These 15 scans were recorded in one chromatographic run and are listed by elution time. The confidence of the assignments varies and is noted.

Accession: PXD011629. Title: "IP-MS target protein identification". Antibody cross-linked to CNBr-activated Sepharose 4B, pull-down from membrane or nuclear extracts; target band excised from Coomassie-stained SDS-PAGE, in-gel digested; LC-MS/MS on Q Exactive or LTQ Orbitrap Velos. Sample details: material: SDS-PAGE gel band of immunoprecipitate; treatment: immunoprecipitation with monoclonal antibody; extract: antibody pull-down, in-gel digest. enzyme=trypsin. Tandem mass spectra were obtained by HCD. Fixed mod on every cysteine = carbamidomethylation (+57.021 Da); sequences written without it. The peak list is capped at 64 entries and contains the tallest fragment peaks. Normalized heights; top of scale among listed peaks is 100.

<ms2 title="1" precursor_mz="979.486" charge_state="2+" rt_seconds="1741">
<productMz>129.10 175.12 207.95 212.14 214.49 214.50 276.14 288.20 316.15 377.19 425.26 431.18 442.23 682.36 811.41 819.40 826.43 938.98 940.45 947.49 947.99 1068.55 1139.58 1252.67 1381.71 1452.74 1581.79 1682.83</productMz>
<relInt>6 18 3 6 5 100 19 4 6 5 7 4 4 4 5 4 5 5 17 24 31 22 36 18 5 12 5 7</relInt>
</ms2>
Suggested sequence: M(+15.99)KTEAELAKEEQEHLR (99%)
Matched peaks: 1139.58 = y9 | 947.99 = prec-64^2 iso1 | 947.49 = prec-64^2 | 1068.55 = y8 | 276.14 = b2 | 175.12 = y1 | 1252.67 = y10 | 940.45 = y7 | 1452.74 = y12 | 1682.83 = y14 | 425.26 = y3 | 212.14 = b2-64 | 1381.71 = y11 | 811.41 = y6 | 1581.79 = y13 | 826.43 = b8-64 | 377.19 = b3 | 682.36 = y5 | 819.40 = b7 | 442.23 = b4-64 | 288.20 = y2 | 431.18 = int TEAE

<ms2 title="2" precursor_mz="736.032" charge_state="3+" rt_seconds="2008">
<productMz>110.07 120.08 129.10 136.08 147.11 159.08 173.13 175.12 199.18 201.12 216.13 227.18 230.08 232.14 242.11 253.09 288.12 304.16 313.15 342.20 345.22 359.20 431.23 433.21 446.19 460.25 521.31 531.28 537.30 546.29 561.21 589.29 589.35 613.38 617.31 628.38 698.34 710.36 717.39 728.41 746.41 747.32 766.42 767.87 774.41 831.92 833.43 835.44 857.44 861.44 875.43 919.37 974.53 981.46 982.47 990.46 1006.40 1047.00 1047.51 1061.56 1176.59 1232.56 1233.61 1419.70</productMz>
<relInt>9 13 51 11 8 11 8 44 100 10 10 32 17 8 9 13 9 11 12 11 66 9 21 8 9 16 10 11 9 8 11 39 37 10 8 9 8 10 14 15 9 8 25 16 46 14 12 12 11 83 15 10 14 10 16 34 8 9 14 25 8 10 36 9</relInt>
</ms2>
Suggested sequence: ILDDSKDSVGDSLSGKEDLGR (99%)
Matched peaks: 199.18 = a2 | 861.44 = y8 | 345.22 = y3 | 774.41 = y7 | 175.12 = y1 | 589.29 = y5 | 1233.61 = y12 | 990.46 = y19^2 | 227.18 = b2 | 1061.56 = y10 | 431.23 = y8^2 | 767.87 = y15^2 | 460.25 = y4 | 875.43 = y17^2 | 974.53 = y9 | 717.39 = y6 | 831.92 = y16^2 | 1047.51 = y20^2 iso1 | 342.20 = b3 | 531.28 = y10^2 | 710.36 = y14^2 | 216.13 = int SK | 1232.56 = b12 | 201.12 = int SL | 981.46 = y19-18^2 | 359.20 = y6^2 | 1047.00 = y20^2 | 446.19 = int DDSK | 1419.70 = y14 | 232.14 = y2 | 617.31 = y12^2 | 173.13 = int SL-28 | 698.34 = y20^3 | 1176.59 = y11

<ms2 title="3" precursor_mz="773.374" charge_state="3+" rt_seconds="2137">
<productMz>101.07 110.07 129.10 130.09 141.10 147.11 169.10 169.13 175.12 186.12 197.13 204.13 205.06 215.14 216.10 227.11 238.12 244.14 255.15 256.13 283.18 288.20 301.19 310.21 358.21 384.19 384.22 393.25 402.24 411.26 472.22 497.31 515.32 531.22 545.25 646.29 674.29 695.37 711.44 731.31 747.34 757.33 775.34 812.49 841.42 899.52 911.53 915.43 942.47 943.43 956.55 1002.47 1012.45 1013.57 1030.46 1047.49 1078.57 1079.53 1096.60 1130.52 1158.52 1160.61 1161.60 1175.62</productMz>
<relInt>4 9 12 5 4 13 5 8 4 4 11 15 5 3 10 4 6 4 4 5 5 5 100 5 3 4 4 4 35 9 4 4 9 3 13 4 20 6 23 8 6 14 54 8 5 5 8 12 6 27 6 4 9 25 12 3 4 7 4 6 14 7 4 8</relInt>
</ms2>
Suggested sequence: SRWDETPASQM(+15.99)GGSTPVLTPGK (99%)
Matched peaks: 301.19 = y3 | 775.34 = b6 | 402.24 = y4 | 943.43 = b8 | 1013.57 = y11 | 711.44 = y7 | 674.29 = b5 | 204.13 = y2 | 757.33 = b6-18 | 1158.52 = b10 | 147.11 = y1 | 545.25 = b4 | 1030.46 = b9 | 129.10 = y1-18 | 915.43 = a8 | 197.13 = int PV | 216.10 = int SQ | 411.26 = int TPVL | 1012.45 = b9-18 | 515.32 = y5 | 812.49 = y8 | 169.13 = int PV-28 | 1160.61 = y12 | 956.55 = y10 | 747.34 = a6 | 1130.52 = a10 | 238.12 = int PAS-18 | 169.10 = int PA | 256.13 = int PAS | 310.21 = int PVL | 205.06 = int M(+15.99)G | 283.18 = y3-18 | 130.09 = y1-17 | 899.52 = y9 | 646.29 = a5 | 141.10 = int PA-28 | 384.19 = int PASQ | 227.11 = b2-17 | 1002.47 = a9 | 384.22 = y4-18 | 497.31 = y5-18 | 101.07 = imm Q | 186.12 = y2-18 | 244.14 = b2 | 1096.60 = y12-64 | 472.22 = b8^2 | 215.14 = int LT | 531.22 = int PASQM(+15.99)

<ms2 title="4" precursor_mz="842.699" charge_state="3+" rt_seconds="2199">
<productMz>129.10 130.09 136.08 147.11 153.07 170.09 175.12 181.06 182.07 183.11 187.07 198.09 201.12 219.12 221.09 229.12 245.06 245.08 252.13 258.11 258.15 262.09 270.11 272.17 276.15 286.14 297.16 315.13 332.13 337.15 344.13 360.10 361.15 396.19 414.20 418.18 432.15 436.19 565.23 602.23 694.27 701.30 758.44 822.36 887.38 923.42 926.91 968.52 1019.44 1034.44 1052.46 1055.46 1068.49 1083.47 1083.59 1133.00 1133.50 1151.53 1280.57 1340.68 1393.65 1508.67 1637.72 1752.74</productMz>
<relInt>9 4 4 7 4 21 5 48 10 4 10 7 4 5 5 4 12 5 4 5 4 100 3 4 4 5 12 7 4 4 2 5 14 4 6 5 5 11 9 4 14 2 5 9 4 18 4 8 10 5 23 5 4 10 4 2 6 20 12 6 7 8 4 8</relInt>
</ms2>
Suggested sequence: NM(+15.99)VGAGEVDEDLEVETKEECEK (99%)
Matched peaks: 262.09 = b2 | 1052.46 = y8 | 1151.53 = y9 | 923.42 = y7 | 361.15 = b3 | 694.27 = y5 | 245.06 = b2-17 | 297.16 = b3-64 | 1280.57 = y10 | 436.19 = y3 | 1019.44 = y17^2 | 1083.47 = y19^2 | 187.07 = int GE | 129.10 = y1-18 | 822.36 = y6 | 565.23 = y4 | 1752.74 = y14 | 1508.67 = y12 | 315.13 = int GAGE | 198.09 = b2-64 | 1393.65 = y11 | 147.11 = y1 | 1133.50 = y20^2 iso1 | 286.14 = int GEV | 418.18 = b4 | 245.08 = int DE | 258.11 = int AGE | 1034.44 = y8-18 | 360.10 = int DED | 130.09 = y1-17 | 201.12 = int EV-28 | 1637.72 = y13 | 229.12 = int EV | 258.15 = y2-18 | 276.15 = y2 | 1133.00 = y20^2 | 344.13 = b3-17

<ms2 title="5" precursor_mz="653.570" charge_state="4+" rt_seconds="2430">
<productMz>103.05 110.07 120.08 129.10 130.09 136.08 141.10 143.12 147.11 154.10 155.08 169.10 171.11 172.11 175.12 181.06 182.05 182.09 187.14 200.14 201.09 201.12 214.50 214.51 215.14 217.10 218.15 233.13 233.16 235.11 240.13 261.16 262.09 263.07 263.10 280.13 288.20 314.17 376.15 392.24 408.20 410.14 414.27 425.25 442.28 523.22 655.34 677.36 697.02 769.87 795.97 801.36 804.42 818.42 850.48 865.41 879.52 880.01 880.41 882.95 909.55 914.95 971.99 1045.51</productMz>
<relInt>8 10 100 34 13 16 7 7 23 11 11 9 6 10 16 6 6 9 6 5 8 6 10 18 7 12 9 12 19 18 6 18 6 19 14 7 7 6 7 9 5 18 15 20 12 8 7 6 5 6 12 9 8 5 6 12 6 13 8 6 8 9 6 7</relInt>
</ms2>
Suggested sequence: FDM(+15.99)IFIVKDEHNEERDVM(+15.99)LAK (90%)
Matched peaks: 120.08 = imm F | 129.10 = y1-18 | 147.11 = y1 | 235.11 = a2 | 410.14 = b3 | 414.27 = y4-64 | 263.10 = b2 | 130.09 = y1-17 | 865.41 = y14^2 | 110.07 = imm H | 218.15 = y2 | 914.95 = y15^2 | 801.36 = y13^2 | 523.22 = b4 | 376.15 = int DM(+15.99)I | 882.95 = y15-64^2 | 201.12 = y2-17 | 697.02 = y17^3 | 408.20 = int M(+15.99)IF | 200.14 = y2-18

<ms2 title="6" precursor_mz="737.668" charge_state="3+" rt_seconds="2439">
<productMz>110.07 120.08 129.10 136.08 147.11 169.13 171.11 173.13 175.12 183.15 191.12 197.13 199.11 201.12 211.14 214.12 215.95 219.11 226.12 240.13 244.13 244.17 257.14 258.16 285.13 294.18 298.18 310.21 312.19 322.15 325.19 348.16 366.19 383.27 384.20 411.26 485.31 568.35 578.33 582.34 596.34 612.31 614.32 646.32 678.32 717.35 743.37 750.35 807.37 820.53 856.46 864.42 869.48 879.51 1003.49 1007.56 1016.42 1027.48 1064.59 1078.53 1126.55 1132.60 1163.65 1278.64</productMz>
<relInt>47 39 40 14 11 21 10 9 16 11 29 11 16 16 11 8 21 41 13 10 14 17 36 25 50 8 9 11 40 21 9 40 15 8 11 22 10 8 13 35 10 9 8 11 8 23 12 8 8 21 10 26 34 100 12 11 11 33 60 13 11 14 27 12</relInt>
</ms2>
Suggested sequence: HFVLDECDKM(+15.99)LEQLDM(+15.99)R (99%)
Matched peaks: 285.13 = b2 | 110.07 = imm H | 120.08 = imm F | 257.14 = a2 | 258.16 = y2-64 | 322.15 = y2 | 175.12 = y1 | 366.19 = b3-18 | 743.37 = y6-64 | 1003.49 = y8-64 | 1016.42 = b8 | 384.20 = b3 | 856.46 = y7-64 | 612.31 = b5 | 614.32 = y5-64 | 678.32 = y5 | 807.37 = y6

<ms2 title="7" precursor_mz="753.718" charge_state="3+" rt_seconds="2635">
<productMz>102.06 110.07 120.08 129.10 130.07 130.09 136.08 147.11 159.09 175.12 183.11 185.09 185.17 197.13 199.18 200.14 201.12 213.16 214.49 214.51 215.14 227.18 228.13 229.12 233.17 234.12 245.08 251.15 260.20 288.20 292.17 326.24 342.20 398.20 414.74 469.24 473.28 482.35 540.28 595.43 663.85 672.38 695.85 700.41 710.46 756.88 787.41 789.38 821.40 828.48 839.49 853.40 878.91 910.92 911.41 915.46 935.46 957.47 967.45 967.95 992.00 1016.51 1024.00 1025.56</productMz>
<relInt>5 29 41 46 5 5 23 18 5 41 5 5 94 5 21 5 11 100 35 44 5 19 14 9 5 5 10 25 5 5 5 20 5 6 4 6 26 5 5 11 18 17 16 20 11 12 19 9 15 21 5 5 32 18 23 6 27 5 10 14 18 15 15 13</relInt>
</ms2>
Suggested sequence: LVILDEADAM(+15.99)TQDAQNALRR (90%)
Matched peaks: 213.16 = b2 | 185.17 = a2 | 175.12 = y1 | 878.91 = y16-64^2 | 935.46 = y17-64^2 | 911.41 = y16^2 iso1 | 828.48 = y7 | 326.24 = b3 | 992.00 = y18-64^2 | 663.85 = y12-64^2 | 910.92 = y16^2 | 695.85 = y12^2 | 1024.00 = y18^2 | 821.40 = y15-64^2 | 967.95 = y17^2 iso1 | 967.45 = y17^2 | 853.40 = y15^2 | 342.20 = int ILD | 102.06 = imm E | 414.74 = y7^2

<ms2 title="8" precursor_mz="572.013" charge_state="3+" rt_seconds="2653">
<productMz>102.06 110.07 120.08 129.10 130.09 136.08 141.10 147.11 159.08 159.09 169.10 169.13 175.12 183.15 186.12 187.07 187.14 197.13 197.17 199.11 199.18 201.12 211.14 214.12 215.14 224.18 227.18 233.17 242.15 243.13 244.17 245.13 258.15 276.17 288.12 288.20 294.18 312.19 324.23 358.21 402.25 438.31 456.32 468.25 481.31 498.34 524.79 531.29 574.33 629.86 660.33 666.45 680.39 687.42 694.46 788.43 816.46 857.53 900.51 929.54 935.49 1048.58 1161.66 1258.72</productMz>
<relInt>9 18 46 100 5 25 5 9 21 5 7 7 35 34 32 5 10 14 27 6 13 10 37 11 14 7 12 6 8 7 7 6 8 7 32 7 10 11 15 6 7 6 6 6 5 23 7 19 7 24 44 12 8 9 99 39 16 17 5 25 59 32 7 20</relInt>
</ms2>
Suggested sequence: KILTPIIFKEENLR (99%)
Matched peaks: 935.49 = y7 | 120.08 = imm F | 660.33 = y5 | 788.43 = y6 | 175.12 = y1 | 1048.58 = y8 | 629.86 = y10^2 | 1258.72 = y10 | 531.29 = y4 | 324.23 = int PII | 666.45 = b6 | 312.19 = int LTP | 294.18 = int LTP-18 | 102.06 = imm E | 680.39 = y11^2 | 524.79 = y8^2 | 169.13 = b3-18^2 | 288.20 = y2 | 224.18 = b2-18 | 402.25 = y3 | 1161.66 = y9 | 456.32 = b4 | 438.31 = b4-18 | 468.25 = y7^2

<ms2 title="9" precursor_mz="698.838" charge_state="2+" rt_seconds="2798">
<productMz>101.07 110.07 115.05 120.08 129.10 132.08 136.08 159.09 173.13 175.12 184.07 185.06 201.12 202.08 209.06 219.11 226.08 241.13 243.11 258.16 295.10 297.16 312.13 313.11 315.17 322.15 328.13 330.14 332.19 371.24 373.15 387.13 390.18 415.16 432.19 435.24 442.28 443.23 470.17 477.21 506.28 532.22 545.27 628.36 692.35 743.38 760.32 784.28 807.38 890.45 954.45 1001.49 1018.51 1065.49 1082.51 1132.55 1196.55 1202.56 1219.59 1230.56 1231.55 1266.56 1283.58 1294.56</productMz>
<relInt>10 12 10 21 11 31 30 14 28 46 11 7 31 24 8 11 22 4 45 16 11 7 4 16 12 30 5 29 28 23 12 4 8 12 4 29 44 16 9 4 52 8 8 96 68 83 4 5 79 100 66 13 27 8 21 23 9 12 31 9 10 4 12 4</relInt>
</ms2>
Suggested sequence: ISNQFDWALM(+15.99)R (99%)
Matched peaks: 890.45 = y7-64 | 628.36 = y5-64 | 743.38 = y6-64 | 807.38 = y6 | 692.35 = y5 | 954.45 = y7 | 506.28 = y4 | 175.12 = y1 | 442.28 = y4-64 | 1219.59 = y10-64 | 201.12 = b2 | 322.15 = y2 | 330.14 = int SNQ | 435.24 = y3 | 173.13 = a2 | 1018.51 = y8-64 | 371.24 = y3-64 | 1132.55 = y9-64 | 1082.51 = y8 | 120.08 = imm F | 443.23 = b4 | 258.16 = y2-64 | 159.09 = imm W | 373.15 = int DWA | 1283.58 = y10 | 315.17 = b3 | 101.07 = imm Q | 1196.55 = y9 | 1065.49 = y8-17 | 390.18 = int NQF | 297.16 = b3-18 | 312.13 = int SNQ-18 | 477.21 = int SNQF | 1266.56 = y10-17

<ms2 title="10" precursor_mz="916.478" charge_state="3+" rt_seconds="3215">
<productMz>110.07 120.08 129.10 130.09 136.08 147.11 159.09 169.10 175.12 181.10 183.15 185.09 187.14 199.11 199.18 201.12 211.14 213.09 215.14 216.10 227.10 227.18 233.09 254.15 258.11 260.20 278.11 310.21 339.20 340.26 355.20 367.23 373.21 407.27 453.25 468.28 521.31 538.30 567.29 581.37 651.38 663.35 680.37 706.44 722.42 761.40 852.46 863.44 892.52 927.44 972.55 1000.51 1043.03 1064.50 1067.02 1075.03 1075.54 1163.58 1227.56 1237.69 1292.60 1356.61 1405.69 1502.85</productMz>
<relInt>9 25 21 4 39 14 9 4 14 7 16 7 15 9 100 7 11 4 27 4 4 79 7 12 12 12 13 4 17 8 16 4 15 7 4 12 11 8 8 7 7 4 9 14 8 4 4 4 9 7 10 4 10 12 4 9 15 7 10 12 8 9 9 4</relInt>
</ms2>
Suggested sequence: IILTGTPLQNNLIEYHCM(+15.99)VNFIK (99%)
Matched peaks: 199.18 = a2 | 227.18 = b2 | 136.08 = imm Y | 215.14 = int LT | 120.08 = imm F | 129.10 = y1-18 | 339.20 = int PLQ | 183.15 = int PL-28 | 187.14 = int LT-28 | 1075.54 = y17^2 iso1 | 373.21 = int LTGT | 147.11 = y1 | 260.20 = y2 | 1064.50 = y8 | 521.31 = y4 | 211.14 = int PL | 1227.56 = y9 | 1043.03 = y17-64^2 | 680.37 = int PLQNNL | 110.07 = imm H | 1075.03 = y17^2 | 199.11 = int TP | 1405.69 = y11-64 | 1356.61 = y10 | 1292.60 = y10-64 | 340.26 = b3 | 567.29 = int PLQNN | 407.27 = y3 | 181.10 = int TP-18 | 927.44 = y7 | 581.37 = b6-18 | 1000.51 = y8-64 | 863.44 = y7-64 | 130.09 = y1-17 | 1502.85 = b14-18 | 453.25 = int PLQN

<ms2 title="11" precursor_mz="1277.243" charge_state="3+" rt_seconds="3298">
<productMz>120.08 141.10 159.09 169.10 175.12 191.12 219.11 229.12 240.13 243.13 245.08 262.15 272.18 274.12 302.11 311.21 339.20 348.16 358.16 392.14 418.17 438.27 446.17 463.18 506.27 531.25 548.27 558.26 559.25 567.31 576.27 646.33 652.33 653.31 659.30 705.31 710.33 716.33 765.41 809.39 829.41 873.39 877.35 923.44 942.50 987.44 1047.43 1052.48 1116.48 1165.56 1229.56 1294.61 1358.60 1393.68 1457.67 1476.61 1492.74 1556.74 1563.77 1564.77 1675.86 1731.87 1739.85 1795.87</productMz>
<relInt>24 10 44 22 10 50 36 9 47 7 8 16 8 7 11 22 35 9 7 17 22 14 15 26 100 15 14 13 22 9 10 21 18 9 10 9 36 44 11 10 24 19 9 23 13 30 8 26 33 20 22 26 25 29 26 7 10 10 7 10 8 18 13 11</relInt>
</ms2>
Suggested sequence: GSDWLGDQDAIHYM(+15.99)TEQAPAAVVELENYGM(+15.99)PFSR (90%)
Matched peaks: 506.27 = y4 | 240.13 = int APA | 159.09 = imm W | 710.33 = y6 | 339.20 = int PAAV | 1116.48 = y9 | 987.44 = y8 | 1393.68 = y12-64 | 1052.48 = y9-64 | 1294.61 = y11-64 | 1457.67 = y12 | 1358.60 = y11 | 120.08 = imm F | 923.44 = y8-64 | 559.25 = b5 | 1229.56 = y10 | 418.17 = a4 | 646.33 = y6-64 | 1165.56 = y10-64 | 873.39 = y7 | 1731.87 = y16-64 | 262.15 = y2 | 531.25 = a5 | 446.17 = b4 | 438.27 = int PAAVV | 1795.87 = y16 | 175.12 = y1 | 1492.74 = y13-64 | 1556.74 = y13 | 567.31 = int PAAVVE | 653.31 = y5

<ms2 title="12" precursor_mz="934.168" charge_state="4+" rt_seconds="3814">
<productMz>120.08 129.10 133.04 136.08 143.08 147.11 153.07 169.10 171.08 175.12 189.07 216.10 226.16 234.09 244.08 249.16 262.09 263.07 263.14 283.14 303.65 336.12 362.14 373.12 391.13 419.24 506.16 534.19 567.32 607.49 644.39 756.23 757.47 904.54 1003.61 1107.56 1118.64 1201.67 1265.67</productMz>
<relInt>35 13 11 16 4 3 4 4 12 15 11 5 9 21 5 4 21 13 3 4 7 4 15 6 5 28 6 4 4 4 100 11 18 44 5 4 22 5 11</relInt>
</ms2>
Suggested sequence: CTEDM(+15.99)TEDELREFFSQYGDVM(+15.99)DVFIPKPFR (90%)
Matched peaks: 644.39 = y5 | 904.54 = y7 | 120.08 = imm F | 419.24 = y3 | 1118.64 = y9 | 262.09 = b2 | 234.09 = a2 | 757.47 = y6 | 136.08 = imm Y | 362.14 = int DVM(+15.99) | 175.12 = y1 | 263.07 = int DM(+15.99) | 1265.67 = y10 | 133.04 = a1 | 226.16 = int PK | 373.12 = b3-18 | 506.16 = b4 | 1003.61 = y8 | 216.10 = int SQ | 244.08 = b2-18 | 1201.67 = y10-64 | 391.13 = b3 | 336.12 = int YGD

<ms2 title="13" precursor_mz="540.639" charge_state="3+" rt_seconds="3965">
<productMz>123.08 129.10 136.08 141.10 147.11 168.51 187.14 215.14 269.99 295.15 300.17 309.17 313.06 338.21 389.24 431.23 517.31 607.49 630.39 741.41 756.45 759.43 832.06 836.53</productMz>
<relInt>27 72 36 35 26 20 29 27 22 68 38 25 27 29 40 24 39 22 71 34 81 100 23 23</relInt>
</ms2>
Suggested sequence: LWAYLTIEQLLEK (90%)
Matched peaks: 759.43 = y6 | 129.10 = y1-18 | 630.39 = y5 | 389.24 = y3 | 300.17 = b2 | 136.08 = imm Y | 741.41 = y6-18 | 147.11 = y1

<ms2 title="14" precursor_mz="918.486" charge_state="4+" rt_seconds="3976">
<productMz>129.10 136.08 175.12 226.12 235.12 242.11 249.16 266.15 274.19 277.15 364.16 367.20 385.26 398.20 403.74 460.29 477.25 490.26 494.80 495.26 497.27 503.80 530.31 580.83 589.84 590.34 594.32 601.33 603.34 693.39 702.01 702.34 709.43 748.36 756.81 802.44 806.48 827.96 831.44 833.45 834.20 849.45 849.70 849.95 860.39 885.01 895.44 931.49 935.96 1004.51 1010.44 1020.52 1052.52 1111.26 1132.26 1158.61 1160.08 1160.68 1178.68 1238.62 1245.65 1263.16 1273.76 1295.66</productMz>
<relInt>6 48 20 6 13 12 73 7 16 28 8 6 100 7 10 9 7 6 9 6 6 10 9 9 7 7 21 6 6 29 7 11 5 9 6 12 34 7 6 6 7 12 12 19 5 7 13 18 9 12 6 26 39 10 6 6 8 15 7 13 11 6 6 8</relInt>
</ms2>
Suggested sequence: YLPPATQVVLISATLPHEILEM(+15.99)TNKFM(+15.99)TDPIR (90%)
Matched peaks: 385.26 = y3 | 249.16 = a2 | 136.08 = imm Y | 1052.52 = y17^2 | 277.15 = b2 | 1020.52 = y17-64^2 | 594.32 = int PPATQV | 175.12 = y1 | 849.95 = y30^4 iso2 | 1238.62 = y10 | 235.12 = int PH | 895.44 = y7 | 849.70 = y30^4 iso1 | 849.45 = y30^4 | 702.34 = y17^3 iso1 | 748.36 = y6 | 364.16 = int PHE | 702.01 = y17^3 | 398.20 = int PATQ | 1178.68 = b11-17 | 266.15 = int PPA | 477.25 = int LPHE | 1132.26 = y30^3 | 497.27 = int PATQV | 831.44 = y7-64 | 495.26 = int PPATQ | 601.33 = y5 | 367.20 = int PPAT

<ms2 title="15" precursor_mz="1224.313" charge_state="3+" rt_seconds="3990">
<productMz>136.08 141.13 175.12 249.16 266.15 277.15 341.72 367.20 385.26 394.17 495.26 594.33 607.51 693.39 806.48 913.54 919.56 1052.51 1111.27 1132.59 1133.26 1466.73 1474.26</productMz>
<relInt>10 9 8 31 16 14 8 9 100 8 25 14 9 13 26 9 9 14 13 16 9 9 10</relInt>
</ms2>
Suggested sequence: YLPPATQVVLISATLPHEILEM(+15.99)TNKFM(+15.99)TDPIR (60%); alternatively something else (40%)
Matched peaks: 385.26 = y3 | 249.16 = a2 | 495.26 = int PPATQ | 266.15 = int PPA | 1052.51 = y17^2 | 594.33 = int PPATQV | 277.15 = b2 | 136.08 = imm Y | 367.20 = int PPAT | 175.12 = y1